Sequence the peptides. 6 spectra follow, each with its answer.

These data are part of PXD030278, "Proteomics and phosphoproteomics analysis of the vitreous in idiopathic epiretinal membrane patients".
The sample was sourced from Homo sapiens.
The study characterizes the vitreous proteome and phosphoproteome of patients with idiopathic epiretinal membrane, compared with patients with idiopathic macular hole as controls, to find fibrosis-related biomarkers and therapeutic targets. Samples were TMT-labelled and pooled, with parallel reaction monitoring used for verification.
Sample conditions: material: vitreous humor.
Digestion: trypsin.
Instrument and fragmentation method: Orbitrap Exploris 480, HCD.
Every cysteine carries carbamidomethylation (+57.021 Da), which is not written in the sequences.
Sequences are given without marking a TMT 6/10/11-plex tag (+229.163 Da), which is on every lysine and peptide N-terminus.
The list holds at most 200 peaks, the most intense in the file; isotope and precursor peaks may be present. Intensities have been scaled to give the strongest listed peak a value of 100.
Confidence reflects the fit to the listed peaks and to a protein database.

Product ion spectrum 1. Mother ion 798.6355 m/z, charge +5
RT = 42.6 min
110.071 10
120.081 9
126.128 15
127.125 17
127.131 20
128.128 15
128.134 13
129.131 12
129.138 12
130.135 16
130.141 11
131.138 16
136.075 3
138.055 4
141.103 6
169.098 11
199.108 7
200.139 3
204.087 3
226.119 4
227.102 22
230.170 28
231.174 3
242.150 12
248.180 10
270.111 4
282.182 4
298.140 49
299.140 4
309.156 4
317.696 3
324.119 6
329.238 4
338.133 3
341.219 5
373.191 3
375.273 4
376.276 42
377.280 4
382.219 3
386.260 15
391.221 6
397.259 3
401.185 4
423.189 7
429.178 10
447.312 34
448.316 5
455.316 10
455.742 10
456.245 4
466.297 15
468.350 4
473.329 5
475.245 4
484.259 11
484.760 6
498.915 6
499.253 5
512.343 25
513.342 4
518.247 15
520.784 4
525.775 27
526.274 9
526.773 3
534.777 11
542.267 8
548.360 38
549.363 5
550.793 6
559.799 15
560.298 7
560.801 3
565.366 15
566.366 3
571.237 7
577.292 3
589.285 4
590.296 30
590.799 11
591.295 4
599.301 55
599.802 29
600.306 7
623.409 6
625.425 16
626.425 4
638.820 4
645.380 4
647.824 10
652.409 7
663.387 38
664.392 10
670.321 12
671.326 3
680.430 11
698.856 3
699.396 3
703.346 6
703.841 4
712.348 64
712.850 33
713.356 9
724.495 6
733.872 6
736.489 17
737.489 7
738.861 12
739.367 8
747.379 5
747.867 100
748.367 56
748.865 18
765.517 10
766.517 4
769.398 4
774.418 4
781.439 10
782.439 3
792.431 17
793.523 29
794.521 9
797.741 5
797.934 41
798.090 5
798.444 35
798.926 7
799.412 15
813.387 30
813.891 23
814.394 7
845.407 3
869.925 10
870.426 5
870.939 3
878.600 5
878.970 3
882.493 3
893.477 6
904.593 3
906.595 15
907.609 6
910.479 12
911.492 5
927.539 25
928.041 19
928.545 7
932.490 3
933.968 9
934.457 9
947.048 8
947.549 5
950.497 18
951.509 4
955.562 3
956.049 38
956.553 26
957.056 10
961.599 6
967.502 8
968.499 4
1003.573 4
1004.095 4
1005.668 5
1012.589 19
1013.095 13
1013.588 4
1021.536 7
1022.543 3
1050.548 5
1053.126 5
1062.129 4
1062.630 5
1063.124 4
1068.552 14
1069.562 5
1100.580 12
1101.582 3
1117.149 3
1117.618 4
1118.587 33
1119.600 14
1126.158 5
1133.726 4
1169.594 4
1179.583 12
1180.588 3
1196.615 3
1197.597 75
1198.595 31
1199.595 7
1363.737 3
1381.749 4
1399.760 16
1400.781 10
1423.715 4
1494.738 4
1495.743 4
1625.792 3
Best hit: VHVSEEGTEPEAMLQVLGPKPALPAGTEDTAK, secure
Intensity explained: 81%; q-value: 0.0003; Protein match: Gelsolin (GSN, P06396); Residues: 258-289; Species: Homo sapiens; Measured neutral mass: 3988.141 Da; Residues whose order the peaks leave open: S4-E5, P19-K20, P21-L23
Peak identities: 747.87 b12++, 1197.60 b9, 712.35 b11++, 748.37 b12++ isotope, 599.30 b9++, 298.14 int PEA, 376.28 y1, 956.05 y15++, 663.39 y4, 548.36 y3, 447.31 y2, 712.85 b11++ isotope, 1118.59 y9, 1198.60 b9 isotope, 590.30 b9-H2O++, 813.39 b13++, 599.80 b9++ isotope, 230.17 whole tag, 525.78 b8-H2O++, 956.55 y15++ isotope, 512.34 int GPK, 927.54 y14++, 813.89 b13++ isotope, 227.10 int EP, 127.13 tag reporter, 1012.59 y16++, 928.04 y14++ isotope, 950.50 y7, 748.87 b12++ 2nd isotope, 736.49 int PKPAL, 792.43 y5, 127.13 tag reporter, 1399.76 y12, 130.14 tag reporter, 131.14 tag reporter, 625.43 int LGPK, 559.80 y9++, 126.13 tag reporter, 565.37 b3, 466.30 b2, 128.13 tag reporter, 1068.55 b8, 1119.60 y9 isotope, 128.13 tag reporter, 1013.10 y16++ isotope, 670.32 int PEAMLQ, 129.13 tag reporter, 242.15 int LQ, 1100.58 y9-H2O, 1179.58 b9-H2O, 738.86 b12-H2O++, 129.14 tag reporter, 910.48 b6, 484.26 b7++, 590.80 b9-H2O++ isotope, 130.14 tag reporter, 534.78 b8++, 169.10 int PA, 869.93 b14++, 647.82 b10++, 455.74 b6++, 429.18 int PEAM, 957.06 y15++ 2nd isotope, 664.39 y4 isotope, 455.32 int PK, 110.07 Imm-H, 781.44 b5, 713.36 b11++ 2nd isotope, 526.27 b8-H2O++ isotope, 947.05 y15-H2O++, 739.37 b12-H2O++ isotope, 967.50 b7, 542.27 int PEAML, 928.55 y14++ 2nd isotope, 737.49 int PKPAL isotope, 600.31 b9++ 2nd isotope, 814.39 b13++ 2nd isotope, 199.11 int EP-CO, 560.30 y9++ isotope, 1199.60 b9 2nd isotope, 1021.54 y8, 571.24 int PAGTED, 550.79 y9-H2O++, 703.35 b11-H2O++, 623.41 int PKPA, 391.22 b5++, 893.48 y6, 484.76 b7++ isotope, 141.10 int PA-CO, 870.43 b14++ isotope, 1062.63 y17++ isotope, 1126.16 y18++, 549.36 y3 isotope, 947.55 y15-H2O++ isotope, 1069.56 b8 isotope, 1050.55 b8-H2O, 448.32 y2 isotope, 341.22 int LQV, 1053.13 y17-H2O++, 377.28 y1 isotope, 951.51 y7 isotope, 475.25 b7-H2O++, 1013.59 y16++ 2nd isotope, 282.18 int PAL, 1381.75 y12-H2O, 703.84 b11-H2O++ isotope, 645.38 y4-H2O, 513.34 int GPK isotope, 1062.13 y17++, 638.82 b10-H2O++, 1494.74 b12, 299.14 int PEA isotope, 1169.59 a9, 329.24 b1, 968.50 b7 isotope, 1063.12 y17++ 2nd isotope, 1495.74 b12 isotope, 774.42 y5-H2O, 226.12 int PAG, 456.25 b6++ isotope, 626.43 int LGPK isotope, 566.37 b3 isotope, 560.80 y9++ 2nd isotope, 1180.59 b9-H2O isotope, 1101.58 y9-H2O isotope, 373.19 int MLQ, 782.44 b5 isotope, 671.33 int PEAMLQ isotope, 1117.15 y18-H2O++, 526.77 b8-H2O++ 2nd isotope, 382.22 b5-H2O++, 882.49 a6, 317.70 b4-H2O++, 932.49 y7-H2O, 1022.54 y8 isotope, 231.17 whole tag isotope

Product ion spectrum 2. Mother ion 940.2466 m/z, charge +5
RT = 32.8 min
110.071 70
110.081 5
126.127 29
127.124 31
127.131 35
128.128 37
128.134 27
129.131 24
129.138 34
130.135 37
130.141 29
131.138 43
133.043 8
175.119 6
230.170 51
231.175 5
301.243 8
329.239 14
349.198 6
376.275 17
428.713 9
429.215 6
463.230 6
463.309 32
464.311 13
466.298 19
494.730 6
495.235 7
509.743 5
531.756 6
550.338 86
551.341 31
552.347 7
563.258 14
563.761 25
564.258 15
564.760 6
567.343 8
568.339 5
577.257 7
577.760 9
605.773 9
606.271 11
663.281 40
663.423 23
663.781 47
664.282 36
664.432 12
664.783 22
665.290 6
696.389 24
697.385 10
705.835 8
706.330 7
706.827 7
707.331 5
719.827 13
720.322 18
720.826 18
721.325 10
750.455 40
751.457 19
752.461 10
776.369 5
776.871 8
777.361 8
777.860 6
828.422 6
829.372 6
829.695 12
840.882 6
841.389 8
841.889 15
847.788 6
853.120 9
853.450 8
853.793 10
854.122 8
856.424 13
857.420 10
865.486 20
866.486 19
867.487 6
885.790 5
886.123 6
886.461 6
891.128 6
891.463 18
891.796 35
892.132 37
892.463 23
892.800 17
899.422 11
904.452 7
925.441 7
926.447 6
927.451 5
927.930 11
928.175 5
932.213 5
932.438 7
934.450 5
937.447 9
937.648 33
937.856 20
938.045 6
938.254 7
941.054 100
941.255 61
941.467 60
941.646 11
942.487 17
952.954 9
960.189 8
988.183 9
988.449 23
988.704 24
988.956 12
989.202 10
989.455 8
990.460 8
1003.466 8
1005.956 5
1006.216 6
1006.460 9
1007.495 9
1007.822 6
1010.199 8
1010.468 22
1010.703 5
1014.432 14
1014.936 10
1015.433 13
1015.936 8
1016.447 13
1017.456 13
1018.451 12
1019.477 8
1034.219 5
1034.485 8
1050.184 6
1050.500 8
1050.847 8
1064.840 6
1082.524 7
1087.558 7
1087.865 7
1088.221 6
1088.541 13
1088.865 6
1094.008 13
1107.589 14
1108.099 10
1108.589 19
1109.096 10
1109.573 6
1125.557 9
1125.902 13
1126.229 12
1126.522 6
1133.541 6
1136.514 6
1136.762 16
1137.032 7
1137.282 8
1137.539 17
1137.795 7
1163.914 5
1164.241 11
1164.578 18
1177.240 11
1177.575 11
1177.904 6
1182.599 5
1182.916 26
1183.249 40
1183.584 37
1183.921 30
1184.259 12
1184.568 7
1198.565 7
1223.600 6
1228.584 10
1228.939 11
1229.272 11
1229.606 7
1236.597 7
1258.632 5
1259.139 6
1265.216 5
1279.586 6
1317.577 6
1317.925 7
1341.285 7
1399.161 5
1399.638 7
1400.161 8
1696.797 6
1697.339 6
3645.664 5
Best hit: VHTECCHGDLLECADDRADLAKYICENQDSISSK, probable
Intensity explained: 47%; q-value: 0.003; Protein match: Albumin (ALB, P02768); Residues: 265-298; Species: Homo sapiens; Measured neutral mass: 4696.197 Da; Residues whose order the peaks leave open: C13-D15, D16-E26, N27-Q28
Peak identities: 550.34 y3, 110.07 Imm-H, 230.17 whole tag, 663.78 b9++ isotope, 131.14 tag reporter, 750.46 y5, 663.28 b9++, 892.13 y19+++ 3rd isotope, 130.14 tag reporter, 128.13 tag reporter, 664.28 b9++ 2nd isotope, 891.80 y19+++ 2nd isotope, 127.13 tag reporter, 129.14 tag reporter, 463.31 y2, 551.34 y3 isotope, 127.12 tag reporter, 126.13 tag reporter, 130.14 tag reporter, 128.13 tag reporter, 696.39 b4, 129.13 tag reporter, 663.42 y4, 988.45 a6, 664.78 b9++ 3rd isotope, 865.49 y6, 751.46 y5 isotope, 1108.59 y8 isotope, 466.30 b2, 866.49 y6 isotope, 891.46 y19+++ isotope, 376.28 y1, 841.89 b12++ 2nd isotope, 329.24 b1, 1107.59 y8, 856.42 b5, 719.83 b10++, 1017.46 b6 isotope, 464.31 y2 isotope, 1016.45 b6, 664.43 y4 isotope, 1018.45 b6 2nd isotope, 606.27 b8++ isotope, 857.42 b5 isotope, 752.46 y5 2nd isotope, 577.76 b7++ isotope, 428.71 b5++, 605.77 b8++, 841.39 b12++ isotope, 567.34 b3, 133.04 Imm-C(cam), 301.24 a1, 776.87 b11++ isotope, 577.26 b7++, 552.35 y3 2nd isotope, 867.49 y6 2nd isotope, 828.42 a5, 891.13 y19+++, 429.22 b5++ isotope, 840.88 b12++, 231.18 whole tag isotope, 776.37 b11++

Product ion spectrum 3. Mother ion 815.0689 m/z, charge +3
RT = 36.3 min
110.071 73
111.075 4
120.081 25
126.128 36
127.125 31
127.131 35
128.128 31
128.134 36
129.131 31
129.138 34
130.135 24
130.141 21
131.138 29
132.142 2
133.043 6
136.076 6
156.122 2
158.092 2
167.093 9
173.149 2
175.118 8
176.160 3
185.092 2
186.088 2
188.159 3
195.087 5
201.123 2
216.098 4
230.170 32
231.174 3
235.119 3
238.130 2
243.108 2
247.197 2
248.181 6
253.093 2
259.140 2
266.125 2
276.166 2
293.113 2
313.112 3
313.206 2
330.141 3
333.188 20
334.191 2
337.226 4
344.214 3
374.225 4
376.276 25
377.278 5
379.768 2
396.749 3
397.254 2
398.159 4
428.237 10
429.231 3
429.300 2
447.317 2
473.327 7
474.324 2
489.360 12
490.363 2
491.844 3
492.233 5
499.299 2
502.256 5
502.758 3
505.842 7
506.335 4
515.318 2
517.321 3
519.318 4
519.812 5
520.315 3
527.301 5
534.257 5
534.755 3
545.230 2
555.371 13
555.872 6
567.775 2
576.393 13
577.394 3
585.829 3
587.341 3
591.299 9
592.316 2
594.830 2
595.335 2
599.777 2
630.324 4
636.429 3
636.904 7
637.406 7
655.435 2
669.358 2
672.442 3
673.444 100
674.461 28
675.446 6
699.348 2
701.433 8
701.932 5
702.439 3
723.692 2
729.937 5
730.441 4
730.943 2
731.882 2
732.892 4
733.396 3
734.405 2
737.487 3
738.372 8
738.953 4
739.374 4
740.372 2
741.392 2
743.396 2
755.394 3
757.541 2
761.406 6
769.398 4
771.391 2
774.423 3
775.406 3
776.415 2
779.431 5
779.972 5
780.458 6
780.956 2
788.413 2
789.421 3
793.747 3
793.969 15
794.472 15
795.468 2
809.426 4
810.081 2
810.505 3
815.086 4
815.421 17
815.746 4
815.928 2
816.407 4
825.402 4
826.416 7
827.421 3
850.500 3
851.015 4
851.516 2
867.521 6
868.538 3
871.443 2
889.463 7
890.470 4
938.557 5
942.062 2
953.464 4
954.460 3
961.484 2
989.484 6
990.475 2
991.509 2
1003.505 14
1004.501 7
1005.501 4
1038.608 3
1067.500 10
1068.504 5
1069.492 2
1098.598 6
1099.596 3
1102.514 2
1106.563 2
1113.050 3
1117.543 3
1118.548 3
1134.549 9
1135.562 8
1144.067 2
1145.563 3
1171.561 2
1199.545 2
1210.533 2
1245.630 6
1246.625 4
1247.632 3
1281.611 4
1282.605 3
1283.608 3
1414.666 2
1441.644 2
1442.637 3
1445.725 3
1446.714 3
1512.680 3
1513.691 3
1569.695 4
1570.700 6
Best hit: M[Oxidation]DVFSQNMFCAGHPSLK, secure
Intensity explained: 62%; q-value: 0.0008; Protein match: Complement C1r subcomponent (C1R, P00736); Residues: 630-646; Species: Homo sapiens; Measured neutral mass: 2442.185 Da; Residues whose order the peaks leave open: M1-D2, M8-F9
Peak identities: 673.44 y4, 110.07 Imm-H, 128.13 tag reporter, 126.13 tag reporter, 127.13 tag reporter, 129.14 tag reporter, 230.17 whole tag, 127.13 tag reporter, 128.13 tag reporter, 129.13 tag reporter, 131.14 tag reporter, 120.08 Imm-F, 376.28 y1, 130.14 tag reporter, 130.14 tag reporter, 1003.51 b7-CH4SO, 576.39 y3, 489.36 y2, 1067.50 b7, 428.24 b2-CH4SO, 591.30 b3, 167.09 int GH-CO, 1134.55 b8-CH4SO, 738.37 b4, 1004.50 b7-CH4SO isotope, 889.46 b6-CH4SO, 1098.60 y8, 1570.70 b12-CH4SO isotope, 867.52 y6, 133.04 Imm-C(cam), 761.41 b5-CH4SO, 938.56 y7, 527.30 b3-CH4SO, 195.09 int GH, 377.28 y1 isotope, 492.23 b2, 1068.50 b7 isotope, 890.47 b6-CH4SO isotope, 1569.70 b12-CH4SO, 825.40 b5, 1005.50 b7-CH4SO 2nd isotope, 953.46 b6, 739.37 b4 isotope, 337.23 y4++, 1281.61 b9-CH4SO, 111.08 Imm-H isotope, 216.10 int SQ, 1099.60 y8 isotope, 954.46 b6 isotope, 577.39 y3 isotope, 810.51 y5, 231.17 whole tag isotope, 396.75 y5-H2O++, 1513.69 b11-CH4SO isotope, 1282.61 b9-CH4SO isotope, 235.12 int HP, 850.50 y6-NH3, 330.14 int SQN, 1512.68 b11-CH4SO, 1442.64 b10-CH4SO isotope, 1283.61 b9-CH4SO 2nd isotope, 490.36 y2 isotope, 740.37 b4 2nd isotope, 655.44 y4-H2O, 201.12 int SL, 1441.64 b10-CH4SO, 397.25 y5-H2O++ isotope, 266.13 int AGH, 243.11 int QN, 185.09 int PS, 132.14 tag reporter isotope

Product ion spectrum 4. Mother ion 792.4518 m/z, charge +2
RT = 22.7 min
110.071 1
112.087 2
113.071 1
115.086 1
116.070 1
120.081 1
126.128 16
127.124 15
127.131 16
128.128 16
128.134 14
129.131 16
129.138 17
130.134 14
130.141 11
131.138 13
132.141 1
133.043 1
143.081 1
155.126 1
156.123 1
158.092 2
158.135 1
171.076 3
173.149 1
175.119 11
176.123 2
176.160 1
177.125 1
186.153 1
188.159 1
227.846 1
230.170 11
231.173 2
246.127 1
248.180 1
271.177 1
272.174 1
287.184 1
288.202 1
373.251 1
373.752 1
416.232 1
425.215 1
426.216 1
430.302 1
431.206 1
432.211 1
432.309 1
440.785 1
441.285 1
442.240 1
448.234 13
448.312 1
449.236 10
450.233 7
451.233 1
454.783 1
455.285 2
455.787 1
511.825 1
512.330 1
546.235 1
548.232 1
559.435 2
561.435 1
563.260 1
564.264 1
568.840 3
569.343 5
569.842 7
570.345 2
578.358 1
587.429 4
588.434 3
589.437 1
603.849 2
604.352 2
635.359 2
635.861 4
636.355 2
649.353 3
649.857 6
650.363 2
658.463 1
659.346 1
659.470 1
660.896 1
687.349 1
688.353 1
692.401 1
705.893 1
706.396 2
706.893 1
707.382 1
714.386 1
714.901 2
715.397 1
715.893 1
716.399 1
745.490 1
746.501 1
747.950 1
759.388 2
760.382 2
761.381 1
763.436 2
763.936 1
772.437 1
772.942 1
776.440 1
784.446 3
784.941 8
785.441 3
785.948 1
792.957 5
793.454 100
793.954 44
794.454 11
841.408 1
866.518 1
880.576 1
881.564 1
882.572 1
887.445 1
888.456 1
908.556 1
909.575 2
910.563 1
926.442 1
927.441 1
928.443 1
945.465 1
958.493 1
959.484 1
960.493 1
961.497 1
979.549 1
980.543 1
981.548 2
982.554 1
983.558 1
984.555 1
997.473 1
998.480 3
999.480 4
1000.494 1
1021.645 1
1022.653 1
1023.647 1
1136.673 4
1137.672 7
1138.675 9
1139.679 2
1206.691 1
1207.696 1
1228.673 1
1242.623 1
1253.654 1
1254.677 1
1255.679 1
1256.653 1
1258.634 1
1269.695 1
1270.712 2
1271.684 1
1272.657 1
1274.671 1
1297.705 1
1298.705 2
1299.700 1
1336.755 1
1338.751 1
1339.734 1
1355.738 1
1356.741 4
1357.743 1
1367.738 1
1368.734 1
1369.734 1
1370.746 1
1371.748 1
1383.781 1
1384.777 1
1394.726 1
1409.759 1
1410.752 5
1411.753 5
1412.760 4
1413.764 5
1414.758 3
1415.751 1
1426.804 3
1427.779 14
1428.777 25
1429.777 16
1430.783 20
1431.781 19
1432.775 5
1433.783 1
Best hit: KASYLDCIR, secure
Intensity explained: 31%; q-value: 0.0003; Protein match: Serotransferrin (TF, P02787); Residues: 61-69; Species: Homo sapiens; Measured neutral mass: 1582.889 Da; Residues whose order the peaks leave open: none
Peak identities: 129.14 tag reporter, 127.13 tag reporter, 129.13 tag reporter, 126.13 tag reporter, 128.13 tag reporter, 127.12 tag reporter, 130.13 tag reporter, 128.13 tag reporter, 131.14 tag reporter, 448.23 y3, 175.12 y1, 130.14 tag reporter, 230.17 whole tag, 587.43 b1, 1136.67 b6, 588.43 b1 isotope, 568.84 b6++, 231.17 whole tag isotope, 158.09 y1-NH3, 176.12 y1 isotope, 112.09 Imm-R-NH3, 559.44 a1, 1409.76 b8, 431.21 y3-NH3, 454.78 b4++, 658.46 b2, 132.14 tag reporter isotope, 745.49 b3, 908.56 b4, 133.04 Imm-C(cam), 926.44 y7, 589.44 b1 2nd isotope, 288.20 y2, 997.47 y8, 546.24 y4-NH3, 271.18 y2-NH3, 1021.65 b5, 563.26 y4, 177.13 y1 2nd isotope

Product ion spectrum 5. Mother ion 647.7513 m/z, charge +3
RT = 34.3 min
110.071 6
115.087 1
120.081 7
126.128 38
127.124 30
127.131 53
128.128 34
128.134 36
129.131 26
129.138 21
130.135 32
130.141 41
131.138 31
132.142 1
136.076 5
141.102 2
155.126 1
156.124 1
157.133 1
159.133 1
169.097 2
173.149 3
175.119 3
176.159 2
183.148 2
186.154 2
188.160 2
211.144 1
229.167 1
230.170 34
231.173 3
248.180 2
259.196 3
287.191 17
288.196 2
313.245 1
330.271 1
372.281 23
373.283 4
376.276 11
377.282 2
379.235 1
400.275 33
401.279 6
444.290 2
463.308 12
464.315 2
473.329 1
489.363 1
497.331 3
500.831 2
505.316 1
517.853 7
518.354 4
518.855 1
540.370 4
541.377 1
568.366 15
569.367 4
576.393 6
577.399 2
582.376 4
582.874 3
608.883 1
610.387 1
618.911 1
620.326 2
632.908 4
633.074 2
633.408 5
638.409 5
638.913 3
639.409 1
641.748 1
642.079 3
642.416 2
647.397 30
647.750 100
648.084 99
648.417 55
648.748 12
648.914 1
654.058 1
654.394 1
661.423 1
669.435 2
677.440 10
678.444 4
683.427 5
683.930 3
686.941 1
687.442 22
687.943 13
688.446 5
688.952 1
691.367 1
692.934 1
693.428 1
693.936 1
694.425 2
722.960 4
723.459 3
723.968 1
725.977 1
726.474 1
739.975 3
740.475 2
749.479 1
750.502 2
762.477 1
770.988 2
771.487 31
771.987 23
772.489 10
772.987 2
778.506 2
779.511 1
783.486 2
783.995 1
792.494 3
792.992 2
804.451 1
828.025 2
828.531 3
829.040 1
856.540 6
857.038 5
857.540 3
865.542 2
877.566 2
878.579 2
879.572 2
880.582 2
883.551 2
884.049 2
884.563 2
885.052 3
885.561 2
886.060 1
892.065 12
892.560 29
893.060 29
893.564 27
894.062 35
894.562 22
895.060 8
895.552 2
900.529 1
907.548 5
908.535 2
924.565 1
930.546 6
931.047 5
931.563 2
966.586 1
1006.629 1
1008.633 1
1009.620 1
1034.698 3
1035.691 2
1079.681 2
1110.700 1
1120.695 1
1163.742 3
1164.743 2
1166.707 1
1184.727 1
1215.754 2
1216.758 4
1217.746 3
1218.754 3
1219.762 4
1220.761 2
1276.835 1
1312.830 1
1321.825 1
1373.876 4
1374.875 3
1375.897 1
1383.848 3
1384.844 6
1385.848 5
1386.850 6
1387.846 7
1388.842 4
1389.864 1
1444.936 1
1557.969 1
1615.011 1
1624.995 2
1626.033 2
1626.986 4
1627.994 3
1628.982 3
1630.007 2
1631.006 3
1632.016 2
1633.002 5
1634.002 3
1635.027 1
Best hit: GLPAPIEKTISK, secure
Intensity explained: 70%; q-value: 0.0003; Protein match: Immunoglobulin heavy constant gamma 2 (IGHG2, P01859); Residues: 206-217; Species: Homo sapiens; Measured neutral mass: 1940.232 Da; Residues whose order the peaks leave open: none
Peak identities: 647.75 precursor+++, 648.08 precursor+++ isotope, 648.42 precursor+++ 2nd isotope, 127.13 tag reporter, 130.14 tag reporter, 126.13 tag reporter, 128.13 tag reporter, 128.13 tag reporter, 230.17 whole tag, 400.28 b2, 130.14 tag reporter, 771.49 y10++, 131.14 tag reporter, 127.12 tag reporter, 129.13 tag reporter, 372.28 a2, 771.99 y10++ isotope, 687.44 y8++, 129.14 tag reporter, 287.19 b1, 568.37 b4, 687.94 y8++ isotope, 648.75 precursor+++ 3rd isotope, 463.31 y2, 376.28 y1, 772.49 y10++ 2nd isotope, 677.44 y4, 517.85 y5++, 576.39 y3, 401.28 b2 isotope, 633.41 b8++ isotope, 688.45 y8++ 2nd isotope, 683.43 b9++, 907.55 b7, 722.96 y9++, 678.44 y4 isotope, 540.37 a4, 582.38 y6++, 518.35 y5++ isotope, 632.91 b8++, 569.37 b4 isotope, 1373.88 y8, 373.28 a2 isotope, 1374.88 y8 isotope, 231.17 whole tag isotope, 828.53 y11++ isotope, 723.46 y9++ isotope, 739.98 b10++, 1163.74 y6, 582.87 y6++ isotope, 642.08 precursor-NH3+++, 1034.70 y5, 259.20 a1, 497.33 b3, 683.93 b9++ isotope, 740.48 b10++ isotope, 778.51 b6, 1164.74 y6 isotope, 464.32 y2 isotope, 828.03 y11++, 288.20 b1 isotope, 169.10 int PA, 772.99 y10++ 3rd isotope, 783.49 b11++, 577.40 y3 isotope, 183.15 int LP-CO, 642.42 precursor-NH3+++ isotope, 377.28 y1 isotope, 141.10 int PA-CO, 641.75 precursor-H2O+++, 779.51 b6 isotope, 762.48 y10-H2O++, 211.14 int LP, 518.86 y5++ 2nd isotope, 1276.84 y7, 688.95 y8++ 3rd isotope, 541.38 a4 isotope, 132.14 tag reporter isotope, 379.24 int LPAP, 829.04 y11++ 2nd isotope

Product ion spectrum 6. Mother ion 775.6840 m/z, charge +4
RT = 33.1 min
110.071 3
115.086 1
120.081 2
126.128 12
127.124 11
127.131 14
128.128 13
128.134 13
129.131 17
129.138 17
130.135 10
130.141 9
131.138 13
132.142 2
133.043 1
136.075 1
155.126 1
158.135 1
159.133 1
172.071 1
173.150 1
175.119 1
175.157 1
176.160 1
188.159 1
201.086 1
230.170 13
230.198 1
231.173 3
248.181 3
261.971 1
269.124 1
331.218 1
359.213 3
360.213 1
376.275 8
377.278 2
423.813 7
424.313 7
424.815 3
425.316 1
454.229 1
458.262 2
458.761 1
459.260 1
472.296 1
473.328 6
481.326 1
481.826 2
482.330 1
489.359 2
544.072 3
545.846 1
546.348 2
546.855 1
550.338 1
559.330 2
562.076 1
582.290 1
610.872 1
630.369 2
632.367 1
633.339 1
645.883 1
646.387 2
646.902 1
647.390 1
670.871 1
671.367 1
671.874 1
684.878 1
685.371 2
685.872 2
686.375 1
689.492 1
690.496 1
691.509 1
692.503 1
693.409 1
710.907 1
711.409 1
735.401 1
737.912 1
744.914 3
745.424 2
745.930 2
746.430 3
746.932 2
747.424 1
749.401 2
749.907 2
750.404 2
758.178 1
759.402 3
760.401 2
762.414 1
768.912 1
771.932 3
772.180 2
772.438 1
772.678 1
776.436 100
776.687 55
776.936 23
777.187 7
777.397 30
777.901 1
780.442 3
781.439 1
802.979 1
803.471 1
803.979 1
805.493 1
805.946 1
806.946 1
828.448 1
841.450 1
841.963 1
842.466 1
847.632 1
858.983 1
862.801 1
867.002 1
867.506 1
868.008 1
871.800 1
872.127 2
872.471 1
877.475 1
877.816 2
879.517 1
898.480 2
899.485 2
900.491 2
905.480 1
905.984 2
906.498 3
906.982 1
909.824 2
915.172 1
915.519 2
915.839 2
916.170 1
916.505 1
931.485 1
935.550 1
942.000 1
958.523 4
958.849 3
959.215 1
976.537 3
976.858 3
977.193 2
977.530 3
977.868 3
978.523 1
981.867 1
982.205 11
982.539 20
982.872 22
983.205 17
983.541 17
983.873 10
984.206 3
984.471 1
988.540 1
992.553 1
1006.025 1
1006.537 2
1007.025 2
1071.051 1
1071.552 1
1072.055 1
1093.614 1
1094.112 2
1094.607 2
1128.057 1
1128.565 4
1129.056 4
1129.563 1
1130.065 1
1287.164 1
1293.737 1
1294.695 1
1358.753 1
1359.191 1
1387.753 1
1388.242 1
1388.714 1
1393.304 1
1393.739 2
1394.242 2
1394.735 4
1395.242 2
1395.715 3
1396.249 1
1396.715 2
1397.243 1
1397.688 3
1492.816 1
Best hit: ELSAERPLNEQIAEAEEDKIK, secure
Intensity explained: 28%; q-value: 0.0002; Protein match: Secretogranin-3 (SCG3, Q8WXD2); Residues: 35-55; Species: Homo sapiens; Measured neutral mass: 3098.707 Da; Residues whose order the peaks leave open: P7-E14, A15-E16
Peak identities: 129.14 tag reporter, 129.13 tag reporter, 127.13 tag reporter, 128.13 tag reporter, 128.13 tag reporter, 131.14 tag reporter, 230.17 whole tag, 126.13 tag reporter, 127.12 tag reporter, 130.14 tag reporter, 130.14 tag reporter, 376.28 y1, 423.81 y3++, 424.31 y3++ isotope, 359.21 b1, 424.82 y3++ 2nd isotope, 759.40 b5, 231.17 whole tag isotope, 377.28 y1 isotope, 915.52 b6, 898.48 b6-NH3, 458.26 b6++, 900.49 b6-NH3 2nd isotope, 760.40 b5 isotope, 899.49 b6-NH3 isotope, 905.98 b14++ isotope, 489.36 y2, 559.33 b3, 132.14 tag reporter isotope, 630.37 b4, 472.30 b2, 331.22 a1, 458.76 b6++ isotope, 545.85 y5++, 645.88 y7++, 481.33 y4++, 905.48 b14++, 360.21 b1 isotope, 459.26 b6++ 2nd isotope, 425.32 y3++ 3rd isotope